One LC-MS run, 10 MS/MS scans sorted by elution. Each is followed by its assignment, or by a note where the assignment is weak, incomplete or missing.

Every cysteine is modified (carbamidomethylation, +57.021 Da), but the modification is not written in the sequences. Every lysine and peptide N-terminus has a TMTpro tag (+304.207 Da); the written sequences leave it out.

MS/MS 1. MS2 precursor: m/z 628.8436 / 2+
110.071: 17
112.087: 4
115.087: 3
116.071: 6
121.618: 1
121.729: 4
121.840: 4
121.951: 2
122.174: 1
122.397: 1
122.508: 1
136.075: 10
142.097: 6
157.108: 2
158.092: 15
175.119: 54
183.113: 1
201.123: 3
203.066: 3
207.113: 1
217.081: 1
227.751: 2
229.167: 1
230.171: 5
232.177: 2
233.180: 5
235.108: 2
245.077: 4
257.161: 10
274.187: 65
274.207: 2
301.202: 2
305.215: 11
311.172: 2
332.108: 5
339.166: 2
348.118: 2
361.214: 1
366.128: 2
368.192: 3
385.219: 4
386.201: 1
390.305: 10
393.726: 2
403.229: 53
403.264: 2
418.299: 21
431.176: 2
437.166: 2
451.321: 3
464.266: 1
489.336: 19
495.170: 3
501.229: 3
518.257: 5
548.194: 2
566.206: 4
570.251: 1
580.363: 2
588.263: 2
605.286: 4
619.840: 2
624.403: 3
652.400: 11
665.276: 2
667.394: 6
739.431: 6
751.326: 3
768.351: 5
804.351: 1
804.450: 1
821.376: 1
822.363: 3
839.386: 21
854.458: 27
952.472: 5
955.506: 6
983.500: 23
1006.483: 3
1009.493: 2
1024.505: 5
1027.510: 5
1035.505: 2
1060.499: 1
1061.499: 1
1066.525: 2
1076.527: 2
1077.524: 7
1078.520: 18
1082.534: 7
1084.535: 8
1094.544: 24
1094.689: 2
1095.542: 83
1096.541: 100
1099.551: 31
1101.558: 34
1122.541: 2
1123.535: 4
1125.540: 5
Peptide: IAYSDEVR
ID confidence: 99%
Calculated mass: 1255.6733 Da
Bond coverage: 7 of 7
Source protein: Vesicle transport through interaction with t-SNAREs homolog 1A (VTI1A, Q96AJ9)
Residues the ladder does not order: none
Annotation:
- imm. R-NH3, 112.09
- imm. Y, 136.08
- y1-H2O, 157.11
- y1-NH3, 158.09
- y1, 175.12
- internal SD, 203.07
- internal AY-CO, 207.11
- internal DE-CO, 217.08
- internal AY, 235.11
- internal DE, 245.08
- y2-NH3, 257.16
- y2, 274.19
- intact tag, 305.22
- internal SDE, 332.11
- internal YSD-H2O, 348.12
- internal YSD, 366.13
- y3-H2O, 385.22
- y3-NH3, 386.20
- a1, 390.31
- y3, 403.23
- b1, 418.30
- internal SDEV, 431.18
- internal AYSD, 437.17
- b2, 489.34
- internal YSDE, 495.17
- y4-NH3, 501.23
- y4, 518.26
- y5-NH3, 588.26
- y5, 605.29
- p-H2O++, 619.84
- a3, 624.40
- b3, 652.40
- b4, 739.43
- y6-NH3, 751.33
- y6, 768.35
- y7-H2O, 821.38
- y7-NH3, 822.36
- y7, 839.39
- b5, 854.46
- a6, 955.51
- b6, 983.50

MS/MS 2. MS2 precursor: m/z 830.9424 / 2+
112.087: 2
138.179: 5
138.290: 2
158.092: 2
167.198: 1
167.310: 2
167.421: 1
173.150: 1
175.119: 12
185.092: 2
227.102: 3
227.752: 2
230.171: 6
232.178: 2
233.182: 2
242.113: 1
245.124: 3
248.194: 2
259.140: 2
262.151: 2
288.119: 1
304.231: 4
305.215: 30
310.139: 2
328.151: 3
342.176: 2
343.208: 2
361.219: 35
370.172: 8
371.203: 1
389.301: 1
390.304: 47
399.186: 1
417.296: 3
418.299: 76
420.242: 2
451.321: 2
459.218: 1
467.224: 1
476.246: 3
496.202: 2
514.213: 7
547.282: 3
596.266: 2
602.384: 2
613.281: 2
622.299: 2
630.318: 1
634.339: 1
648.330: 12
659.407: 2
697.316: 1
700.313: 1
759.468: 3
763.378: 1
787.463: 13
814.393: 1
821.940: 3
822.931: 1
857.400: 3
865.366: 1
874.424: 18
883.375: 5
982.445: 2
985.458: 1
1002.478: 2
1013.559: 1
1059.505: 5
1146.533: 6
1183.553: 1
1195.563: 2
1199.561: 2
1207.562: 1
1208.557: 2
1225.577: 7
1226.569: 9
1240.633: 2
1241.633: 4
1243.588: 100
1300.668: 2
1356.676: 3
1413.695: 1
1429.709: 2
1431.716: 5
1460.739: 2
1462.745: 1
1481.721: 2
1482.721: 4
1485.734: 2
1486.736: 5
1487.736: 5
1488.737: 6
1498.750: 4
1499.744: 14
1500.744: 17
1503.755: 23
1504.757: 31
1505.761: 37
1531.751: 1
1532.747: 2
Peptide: IPSGQPETADVSR
ID confidence: 99%
Calculated mass: 1659.8753 Da
Bond coverage: 11 of 12
Source protein: Exopolyphosphatase PRUNE1 (PRUNE1, Q86TP1)
Residues the ladder does not order: P6-E7
Annotation:
- imm. R-NH3, 112.09
- y1-NH3, 158.09
- y1, 175.12
- internal PS, 185.09
- internal PE, 227.10
- internal PSG, 242.11
- y2-NH3, 245.12
- y2, 262.15
- internal TAD, 288.12
- intact tag, 305.22
- internal PET-H2O, 310.14
- internal PET, 328.15
- y3-H2O, 343.21
- y3, 361.22
- internal PSGQ, 370.17
- a1, 390.30
- internal PETA, 399.19
- b1, 418.30
- y4-NH3, 459.22
- internal PSGQP, 467.22
- y4, 476.25
- internal PETAD, 514.21
- y5, 547.28
- internal PSGQPE, 596.27
- b3, 602.38
- internal PETADV, 613.28
- y12++, 622.30
- y6-H2O, 630.32
- y6, 648.33
- b4, 659.41
- a5, 759.47
- b5, 787.46
- p-H2O++, 821.94
- y8-NH3, 857.40
- y8, 874.42
- y9-NH3, 985.46
- y9, 1002.48
- b7, 1013.56
- y10, 1059.51
- y11, 1146.53
- y12-H2O, 1225.58
- y12-NH3, 1226.57
- y12, 1243.59
- b10, 1300.67

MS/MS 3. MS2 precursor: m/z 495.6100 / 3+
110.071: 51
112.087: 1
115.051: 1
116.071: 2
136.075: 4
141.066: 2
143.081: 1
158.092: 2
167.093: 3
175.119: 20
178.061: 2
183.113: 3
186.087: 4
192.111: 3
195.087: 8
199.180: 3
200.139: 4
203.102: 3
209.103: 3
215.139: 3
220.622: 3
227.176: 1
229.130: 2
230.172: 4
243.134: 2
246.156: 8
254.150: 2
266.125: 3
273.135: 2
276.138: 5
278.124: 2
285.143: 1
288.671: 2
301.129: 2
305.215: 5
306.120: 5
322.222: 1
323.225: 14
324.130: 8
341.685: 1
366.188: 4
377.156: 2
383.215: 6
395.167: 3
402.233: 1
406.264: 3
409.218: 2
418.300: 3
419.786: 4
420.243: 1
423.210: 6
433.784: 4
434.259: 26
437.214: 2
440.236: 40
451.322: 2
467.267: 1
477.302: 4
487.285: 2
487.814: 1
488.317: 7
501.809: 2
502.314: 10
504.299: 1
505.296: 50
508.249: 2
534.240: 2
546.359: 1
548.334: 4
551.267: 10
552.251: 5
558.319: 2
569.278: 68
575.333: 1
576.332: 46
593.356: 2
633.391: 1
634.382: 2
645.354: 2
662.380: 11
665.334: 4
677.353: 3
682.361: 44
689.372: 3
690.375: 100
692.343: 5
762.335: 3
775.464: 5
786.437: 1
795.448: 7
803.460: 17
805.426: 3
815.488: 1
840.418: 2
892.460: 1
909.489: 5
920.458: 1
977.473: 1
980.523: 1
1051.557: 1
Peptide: EAANLLEGHAR
ID confidence: 99%
Calculated mass: 1483.8068 Da
Bond coverage: 10 of 10
Source protein: Golgi integral membrane protein 4 (GOLIM4, O00461)
Residues the ladder does not order: none
Annotation:
- imm. H, 110.07
- imm. R-NH3, 112.09
- internal AA, 143.08
- y1-NH3, 158.09
- internal GH-CO, 167.09
- y1, 175.12
- internal AN, 186.09
- y3++, 192.11
- internal GH, 195.09
- internal LL-CO, 199.18
- internal HA, 209.10
- internal LE-CO, 215.14
- y4++, 220.62
- internal LL, 227.18
- y2-NH3, 229.13
- internal LE, 243.13
- y2, 246.16
- internal GHA, 266.13
- y5-H2O++, 276.14
- y5++, 285.14
- intact tag, 305.22
- internal EGH-H2O, 306.12
- internal EGH, 324.13
- y6++, 341.69
- y3-NH3, 366.19
- y3, 383.22
- internal EGHA, 395.17
- a1, 406.26
- y4-NH3, 423.21
- b1, 434.26
- internal LEGH, 437.21
- y4, 440.24
- a2, 477.30
- b2-H2O, 487.29
- b2, 505.30
- a3, 548.33
- y5-H2O, 551.27
- y5-NH3, 552.25
- b3-H2O, 558.32
- y5, 569.28
- b3, 576.33
- a4, 662.38
- y6-NH3, 665.33
- y6, 682.36
- b4, 690.38
- a5, 775.46
- b5-NH3, 786.44
- y7, 795.45
- b5, 803.46
- y8-NH3, 892.46
- y8, 909.49
- y9, 980.52
- y10, 1051.56

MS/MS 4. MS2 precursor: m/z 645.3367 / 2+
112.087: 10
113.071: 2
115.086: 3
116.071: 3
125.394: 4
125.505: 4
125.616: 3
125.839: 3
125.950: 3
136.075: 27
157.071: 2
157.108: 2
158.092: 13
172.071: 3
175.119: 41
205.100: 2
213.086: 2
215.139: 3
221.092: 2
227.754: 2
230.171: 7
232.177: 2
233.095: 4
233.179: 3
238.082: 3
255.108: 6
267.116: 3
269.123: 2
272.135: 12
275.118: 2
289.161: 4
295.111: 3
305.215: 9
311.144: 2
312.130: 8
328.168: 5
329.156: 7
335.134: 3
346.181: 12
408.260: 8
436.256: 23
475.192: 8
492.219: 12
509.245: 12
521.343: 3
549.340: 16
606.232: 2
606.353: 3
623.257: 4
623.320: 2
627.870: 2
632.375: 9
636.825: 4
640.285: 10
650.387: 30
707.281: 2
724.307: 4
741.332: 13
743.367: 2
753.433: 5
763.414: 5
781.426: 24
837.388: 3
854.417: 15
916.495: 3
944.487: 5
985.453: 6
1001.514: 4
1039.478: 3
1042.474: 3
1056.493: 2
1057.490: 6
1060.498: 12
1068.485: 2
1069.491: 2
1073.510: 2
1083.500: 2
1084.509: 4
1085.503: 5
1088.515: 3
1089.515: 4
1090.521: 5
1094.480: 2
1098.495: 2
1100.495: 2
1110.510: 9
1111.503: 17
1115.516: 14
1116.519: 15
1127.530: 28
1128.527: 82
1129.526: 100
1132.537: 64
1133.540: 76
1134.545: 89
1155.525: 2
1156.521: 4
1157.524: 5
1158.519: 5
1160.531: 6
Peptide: MITMYGNR
ID confidence: 99%
Calculated mass: 1288.6593 Da
Bond coverage: 7 of 7
Source protein: Exportin-7 (XPO7, Q9UIA9)
Residues the ladder does not order: none
Annotation:
- imm. R-NH3, 112.09
- imm. Y, 136.08
- y1-H2O, 157.11
- y1-NH3, 158.09
- y1, 175.12
- y2-NH3, 272.14
- y2, 289.16
- intact tag, 305.22
- y5-NH3++, 312.13
- y3-NH3, 329.16
- internal YGN, 335.13
- y3, 346.18
- a1, 408.26
- b1, 436.26
- y4-NH3, 492.22
- y4, 509.25
- a2, 521.34
- b2, 549.34
- y5-NH3, 623.26
- b3-H2O, 632.38
- p-NH3++, 636.83
- y5, 640.29
- b3, 650.39
- y6-NH3, 724.31
- y6, 741.33
- a4, 753.43
- b4-H2O, 763.41
- b4, 781.43
- y7-NH3, 837.39
- y7, 854.42
- a5, 916.50
- b5, 944.49
- b6, 1001.51

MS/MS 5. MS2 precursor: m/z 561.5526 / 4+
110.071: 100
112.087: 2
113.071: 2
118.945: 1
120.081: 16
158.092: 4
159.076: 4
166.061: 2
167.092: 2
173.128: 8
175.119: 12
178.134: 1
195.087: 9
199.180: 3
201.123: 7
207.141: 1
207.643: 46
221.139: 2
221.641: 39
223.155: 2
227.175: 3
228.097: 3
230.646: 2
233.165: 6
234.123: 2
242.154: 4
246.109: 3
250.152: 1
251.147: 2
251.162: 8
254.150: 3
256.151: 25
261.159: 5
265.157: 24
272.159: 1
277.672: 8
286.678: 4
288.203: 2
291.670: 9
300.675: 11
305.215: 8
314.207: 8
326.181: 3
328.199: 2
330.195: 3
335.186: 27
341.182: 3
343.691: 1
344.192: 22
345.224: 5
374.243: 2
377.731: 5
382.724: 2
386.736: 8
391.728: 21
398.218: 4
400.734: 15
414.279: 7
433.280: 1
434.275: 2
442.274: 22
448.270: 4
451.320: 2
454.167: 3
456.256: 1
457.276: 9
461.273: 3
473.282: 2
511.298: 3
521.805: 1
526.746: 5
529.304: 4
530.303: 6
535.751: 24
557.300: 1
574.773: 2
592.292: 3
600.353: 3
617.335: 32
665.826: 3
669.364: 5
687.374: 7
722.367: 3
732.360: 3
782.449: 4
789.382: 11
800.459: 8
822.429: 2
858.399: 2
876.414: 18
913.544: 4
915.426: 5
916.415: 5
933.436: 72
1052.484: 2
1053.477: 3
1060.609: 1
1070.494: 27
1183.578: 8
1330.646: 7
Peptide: HSASLIFLHGSGDSGQGLR
ID confidence: 99%
Calculated mass: 2242.1779 Da
Bond coverage: 18 of 18
Source protein: Lysophospholipase-like protein 1 (LYPLAL1, Q5VWZ2)
Residues the ladder does not order: none
Annotation:
- imm. H, 110.07
- imm. R-NH3, 112.09
- imm. F, 120.08
- y1-NH3, 158.09
- internal SA, 159.08
- internal HG-CO, 167.09
- internal SL-CO, 173.13
- y1, 175.12
- internal HG, 195.09
- internal LI-CO, 199.18
- internal SL, 201.12
- b1++, 221.64
- internal LI, 227.18
- internal SAS-H2O, 228.10
- internal IF-CO, 233.17
- internal SAS, 246.11
- internal ASL-H2O, 254.15
- b2-H2O++, 256.15
- internal IF, 261.16
- b2++, 265.16
- internal ASL, 272.16
- y2, 288.20
- b3-H2O++, 291.67
- b3++, 300.68
- intact tag, 305.22
- internal SLI, 314.21
- y3-NH3, 328.20
- b4-H2O++, 335.19
- b4++, 344.19
- y3, 345.22
- internal LIF, 374.24
- b5-H2O++, 391.73
- internal FLH, 398.22
- b5++, 400.73
- a1, 414.28
- b1, 442.27
- b6-H2O++, 448.27
- y4-NH3, 456.26
- b6++, 457.28
- internal SLIF, 461.27
- y4, 473.28
- b2-H2O, 511.30
- b7-H2O++, 521.81
- y11-H2O++, 526.75
- b2, 529.30
- y5, 530.30
- y11++, 535.75
- p-NH3++++, 557.30
- y12++, 592.29
- y6, 617.34
- y13++, 665.83
- b4-H2O, 669.36
- b4, 687.37
- y14++, 722.37
- y7, 732.36
- b5-H2O, 782.45
- y8, 789.38
- b5, 800.46
- y16++, 822.43
- y9-H2O, 858.40
- y9, 876.41
- b6, 913.54
- y10-H2O, 915.43
- y10-NH3, 916.42
- y10, 933.44
- y11-H2O, 1052.48
- y11-NH3, 1053.48
- b7, 1060.61
- y11, 1070.49
- y12, 1183.58
- y13, 1330.65

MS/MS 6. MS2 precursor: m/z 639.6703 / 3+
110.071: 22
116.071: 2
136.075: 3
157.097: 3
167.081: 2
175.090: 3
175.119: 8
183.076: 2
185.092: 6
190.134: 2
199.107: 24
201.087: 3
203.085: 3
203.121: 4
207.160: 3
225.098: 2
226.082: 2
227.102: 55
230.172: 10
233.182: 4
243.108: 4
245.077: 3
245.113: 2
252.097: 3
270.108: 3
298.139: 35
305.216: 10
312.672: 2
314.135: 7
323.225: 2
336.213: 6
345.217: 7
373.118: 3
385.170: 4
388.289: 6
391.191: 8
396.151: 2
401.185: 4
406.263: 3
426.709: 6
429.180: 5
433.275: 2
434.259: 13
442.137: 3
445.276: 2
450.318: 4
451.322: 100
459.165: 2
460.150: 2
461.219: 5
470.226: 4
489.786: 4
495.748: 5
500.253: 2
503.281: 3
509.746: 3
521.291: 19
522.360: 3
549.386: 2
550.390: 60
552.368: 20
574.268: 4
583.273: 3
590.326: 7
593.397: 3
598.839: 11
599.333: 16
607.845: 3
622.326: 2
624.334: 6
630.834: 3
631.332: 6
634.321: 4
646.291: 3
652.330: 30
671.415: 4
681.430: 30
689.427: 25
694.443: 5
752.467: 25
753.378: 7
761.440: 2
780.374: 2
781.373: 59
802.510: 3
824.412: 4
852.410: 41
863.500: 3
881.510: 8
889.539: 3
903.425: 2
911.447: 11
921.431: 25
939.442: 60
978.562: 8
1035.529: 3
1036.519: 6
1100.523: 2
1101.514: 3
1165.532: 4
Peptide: ESMEASPEAMVK
ID confidence: 99%
Calculated mass: 1915.9880 Da
Bond coverage: 11 of 11
Source protein: MAP7 domain-containing protein 3 (MAP7D3, Q8IWC1)
Residues the ladder does not order: none
Annotation:
- internal SP-CO, 157.10
- internal SP-H2O, 167.08
- internal AM-CO, 175.09
- internal EA-H2O, 183.08
- internal SP, 185.09
- internal PE-CO, 199.11
- internal EA, 201.09
- internal AM, 203.09
- internal PE, 227.10
- internal PEA, 298.14
- intact tag, 305.22
- internal SPE, 314.14
- internal EASP, 385.17
- a1, 406.26
- internal PEAM, 429.18
- b1, 434.26
- y1, 451.32
- y6++, 489.79
- b2-H2O, 503.28
- b2, 521.29
- y2, 550.39
- a3, 624.33
- b3-H2O, 634.32
- b3, 652.33
- y3, 681.43
- y4, 752.47
- a4, 753.38
- b4, 781.37
- a5, 824.41
- b5, 852.41
- y5-H2O, 863.50
- y5, 881.51
- a6, 911.45
- b6-H2O, 921.43
- b6, 939.44
- y6, 978.56
- b8, 1165.53

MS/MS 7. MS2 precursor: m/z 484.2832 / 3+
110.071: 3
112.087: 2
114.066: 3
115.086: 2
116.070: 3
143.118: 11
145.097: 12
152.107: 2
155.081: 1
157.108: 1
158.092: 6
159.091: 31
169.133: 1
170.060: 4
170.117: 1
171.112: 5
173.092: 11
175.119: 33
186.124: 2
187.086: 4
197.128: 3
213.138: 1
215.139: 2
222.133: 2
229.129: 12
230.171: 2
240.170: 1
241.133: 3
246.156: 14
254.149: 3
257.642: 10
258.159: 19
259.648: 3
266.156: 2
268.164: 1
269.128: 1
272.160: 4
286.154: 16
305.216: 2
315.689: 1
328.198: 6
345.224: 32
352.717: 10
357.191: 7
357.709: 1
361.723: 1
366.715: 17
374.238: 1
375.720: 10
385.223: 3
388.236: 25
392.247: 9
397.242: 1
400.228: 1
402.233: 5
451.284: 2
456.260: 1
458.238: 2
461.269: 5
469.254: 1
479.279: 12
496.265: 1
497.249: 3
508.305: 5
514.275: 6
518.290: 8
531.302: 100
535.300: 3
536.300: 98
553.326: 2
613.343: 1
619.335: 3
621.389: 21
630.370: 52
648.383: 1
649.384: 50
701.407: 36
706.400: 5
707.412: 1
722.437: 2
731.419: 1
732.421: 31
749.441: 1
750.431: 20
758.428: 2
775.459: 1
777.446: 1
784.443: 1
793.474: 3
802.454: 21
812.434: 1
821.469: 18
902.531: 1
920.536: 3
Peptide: SSGLTAVWVAR
ID confidence: 99%
Calculated mass: 1449.8265 Da
Bond coverage: 10 of 10
Source protein: Coatomer subunit alpha (COPA, P53621)
Residues the ladder does not order: none
Annotation:
- imm. R-NH3, 112.09
- internal GL-CO, 143.12
- internal TA-CO, 145.10
- internal TA-H2O, 155.08
- y1-H2O, 157.11
- y1-NH3, 158.09
- imm. W, 159.09
- internal GL, 171.11
- internal TA, 173.09
- y1, 175.12
- internal LT-H2O, 197.13
- internal LT, 215.14
- y2-NH3, 229.13
- y2, 246.16
- internal GLT-H2O, 254.15
- y4-NH3++, 257.64
- internal VW-CO, 258.16
- y4++, 266.16
- internal GLT, 272.16
- internal VW, 286.15
- intact tag, 305.22
- y5++, 315.69
- y3-NH3, 328.20
- y3, 345.22
- internal AVW, 357.19
- internal VWV, 385.22
- b1, 392.25
- a2, 451.28
- internal AVWV, 456.26
- internal TAVW, 458.24
- b2-H2O, 461.27
- b2, 479.28
- a3, 508.31
- y4-NH3, 514.28
- b3-H2O, 518.29
- y4, 531.30
- b3, 536.30
- y5-NH3, 613.34
- a4, 621.39
- y5, 630.37
- b4, 649.38
- y6, 701.41
- a5, 722.44
- b5-H2O, 732.42
- b5, 750.43
- y7-H2O, 784.44
- a6, 793.47
- y7, 802.45
- b6, 821.47
- b7-H2O, 902.53
- b7, 920.54

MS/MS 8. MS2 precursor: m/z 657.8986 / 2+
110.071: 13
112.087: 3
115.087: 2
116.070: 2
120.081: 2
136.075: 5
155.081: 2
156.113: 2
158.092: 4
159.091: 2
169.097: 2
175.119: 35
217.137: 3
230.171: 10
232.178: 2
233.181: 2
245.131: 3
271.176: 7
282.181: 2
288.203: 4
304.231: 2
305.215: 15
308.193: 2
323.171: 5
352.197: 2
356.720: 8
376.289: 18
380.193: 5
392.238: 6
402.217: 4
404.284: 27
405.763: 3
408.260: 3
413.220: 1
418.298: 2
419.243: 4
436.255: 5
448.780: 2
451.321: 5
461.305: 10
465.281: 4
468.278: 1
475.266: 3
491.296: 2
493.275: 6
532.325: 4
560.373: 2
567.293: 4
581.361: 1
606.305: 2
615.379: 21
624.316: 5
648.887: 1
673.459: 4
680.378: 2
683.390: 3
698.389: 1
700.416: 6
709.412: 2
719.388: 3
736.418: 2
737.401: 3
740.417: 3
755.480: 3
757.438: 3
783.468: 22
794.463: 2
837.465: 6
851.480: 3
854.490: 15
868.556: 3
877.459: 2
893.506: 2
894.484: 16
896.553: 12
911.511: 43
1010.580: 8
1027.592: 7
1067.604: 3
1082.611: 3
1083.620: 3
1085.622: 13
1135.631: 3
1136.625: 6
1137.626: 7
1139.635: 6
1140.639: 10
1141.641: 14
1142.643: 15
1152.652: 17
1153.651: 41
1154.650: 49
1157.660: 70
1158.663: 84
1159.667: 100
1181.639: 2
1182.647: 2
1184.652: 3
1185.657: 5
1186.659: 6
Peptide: VGPGPALMLR
ID confidence: 99%
Calculated mass: 1313.7814 Da
Bond coverage: 8 of 9
Source protein: Phosphoribosylformylglycinamidine synthase (PFAS, O15067)
Residues the ladder does not order: P5-A6
Annotation:
- imm. R-NH3, 112.09
- y1-NH3, 158.09
- y1, 175.12
- y2-NH3, 271.18
- internal PAL, 282.18
- y2, 288.20
- intact tag, 305.22
- internal PGPA, 323.17
- a1, 376.29
- y3-NH3, 402.22
- b1, 404.28
- internal PALM, 413.22
- y3, 419.24
- internal PGPAL, 436.26
- b2, 461.31
- y4, 532.33
- internal PGPALM, 567.29
- b4, 615.38
- p-H2O++, 648.89
- y6-NH3, 683.39
- y6, 700.42
- y7-NH3, 740.42
- y7, 757.44
- b6, 783.47
- y8-NH3, 837.47
- y8, 854.49
- a7, 868.56
- y9-NH3, 894.48
- b7, 896.55
- y9, 911.51
- b8, 1027.59

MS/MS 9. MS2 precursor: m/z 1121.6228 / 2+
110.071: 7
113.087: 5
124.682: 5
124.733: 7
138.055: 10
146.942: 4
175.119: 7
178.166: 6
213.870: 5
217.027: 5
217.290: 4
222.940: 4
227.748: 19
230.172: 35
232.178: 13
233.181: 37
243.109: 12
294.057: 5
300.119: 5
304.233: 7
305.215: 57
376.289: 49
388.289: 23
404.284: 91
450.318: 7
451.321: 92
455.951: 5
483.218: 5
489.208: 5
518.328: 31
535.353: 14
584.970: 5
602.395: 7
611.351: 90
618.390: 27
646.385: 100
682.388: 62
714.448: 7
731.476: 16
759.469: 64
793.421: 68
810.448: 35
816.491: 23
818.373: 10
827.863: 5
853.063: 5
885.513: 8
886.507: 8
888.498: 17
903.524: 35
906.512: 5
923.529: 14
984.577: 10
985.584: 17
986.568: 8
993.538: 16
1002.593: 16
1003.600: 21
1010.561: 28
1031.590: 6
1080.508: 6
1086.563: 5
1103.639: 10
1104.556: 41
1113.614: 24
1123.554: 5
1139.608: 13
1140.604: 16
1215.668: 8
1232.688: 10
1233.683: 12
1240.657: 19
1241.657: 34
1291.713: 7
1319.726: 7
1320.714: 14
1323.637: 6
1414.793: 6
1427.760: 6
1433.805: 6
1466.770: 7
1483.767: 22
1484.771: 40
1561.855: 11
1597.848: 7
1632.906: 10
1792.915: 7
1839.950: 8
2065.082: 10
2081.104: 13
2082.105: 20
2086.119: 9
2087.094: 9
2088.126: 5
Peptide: VNQIGSVTESLQACK
ID confidence: 75%
Could also be: VNQIGSVTESIQACK 20%
The sequence fits with Ile and with Leu.
Annotation for the leading candidate:
- internal NQ, 243.11
- intact tag, 305.22
- a1, 376.29
- b1, 404.28
- y1, 451.32
- b2, 518.33
- y2, 611.35
- a3, 618.39
- b3, 646.39
- y3, 682.39
- a4, 731.48
- b4, 759.47
- y4-NH3, 793.42
- y4, 810.45
- b5, 816.49
- b6-H2O, 885.51
- b6, 903.52
- y5-NH3, 906.51
- y5, 923.53
- b7-H2O, 984.58
- y6-NH3, 993.54
- b7, 1002.59
- y6, 1010.56
- b8, 1103.64
- y7, 1139.61
- y7 M+1, 1140.60
- b9, 1232.69
- b9 M+1, 1233.68
- y8, 1240.66
- a10, 1291.71
- b10, 1319.73
- b11-H2O, 1414.79
- y11, 1483.77

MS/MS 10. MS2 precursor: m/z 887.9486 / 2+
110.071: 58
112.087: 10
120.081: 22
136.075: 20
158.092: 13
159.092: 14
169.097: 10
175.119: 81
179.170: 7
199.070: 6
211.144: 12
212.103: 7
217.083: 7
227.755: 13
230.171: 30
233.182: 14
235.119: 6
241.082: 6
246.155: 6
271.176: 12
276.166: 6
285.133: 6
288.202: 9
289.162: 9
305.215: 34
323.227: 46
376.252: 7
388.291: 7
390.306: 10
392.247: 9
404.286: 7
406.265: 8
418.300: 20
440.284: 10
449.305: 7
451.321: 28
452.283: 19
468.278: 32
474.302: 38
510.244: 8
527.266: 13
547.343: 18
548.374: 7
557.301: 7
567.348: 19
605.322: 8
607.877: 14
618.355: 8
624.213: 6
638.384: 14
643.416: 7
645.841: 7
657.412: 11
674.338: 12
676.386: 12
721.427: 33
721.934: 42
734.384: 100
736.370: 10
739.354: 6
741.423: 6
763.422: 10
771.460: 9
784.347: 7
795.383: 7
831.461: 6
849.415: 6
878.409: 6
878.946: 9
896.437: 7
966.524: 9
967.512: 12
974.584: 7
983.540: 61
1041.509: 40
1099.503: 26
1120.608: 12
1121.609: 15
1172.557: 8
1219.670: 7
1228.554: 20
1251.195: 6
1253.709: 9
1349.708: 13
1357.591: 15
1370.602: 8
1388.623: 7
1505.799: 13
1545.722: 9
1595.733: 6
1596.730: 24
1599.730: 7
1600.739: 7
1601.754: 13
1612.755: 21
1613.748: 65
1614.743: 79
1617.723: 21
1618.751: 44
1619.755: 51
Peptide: LEESYDMESVLR
ID confidence: 99%
Calculated mass: 1773.8780 Da
Bond coverage: 11 of 11
Source protein: Serpin B6 (SERPINB6, P35237)
Residues the ladder does not order: none
Annotation:
- imm. R-NH3, 112.09
- imm. Y, 136.08
- y1-NH3, 158.09
- y1, 175.12
- y2-NH3, 271.18
- y2, 288.20
- intact tag, 305.22
- a1, 390.31
- b1, 418.30
- y4, 474.30
- b2, 547.34
- b3, 676.39
- y6, 734.38
- b4, 763.42
- y7, 849.42
- p-H2O++, 878.95
- b6, 1041.51
- y9, 1099.50
- b7, 1172.56
- y10, 1228.55
- y11, 1357.59
- b9-H2O, 1370.60
- b9, 1388.62

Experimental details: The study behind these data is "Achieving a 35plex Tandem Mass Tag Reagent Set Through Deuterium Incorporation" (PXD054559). The biological material was derived from Homo sapiens. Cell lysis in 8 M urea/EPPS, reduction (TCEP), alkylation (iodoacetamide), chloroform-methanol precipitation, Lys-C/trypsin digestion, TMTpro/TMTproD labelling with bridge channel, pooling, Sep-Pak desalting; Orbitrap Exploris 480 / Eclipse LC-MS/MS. Experimental condition: material: cells. Peptides were produced with trypsin as the protease. Peptides were fragmented with HCD.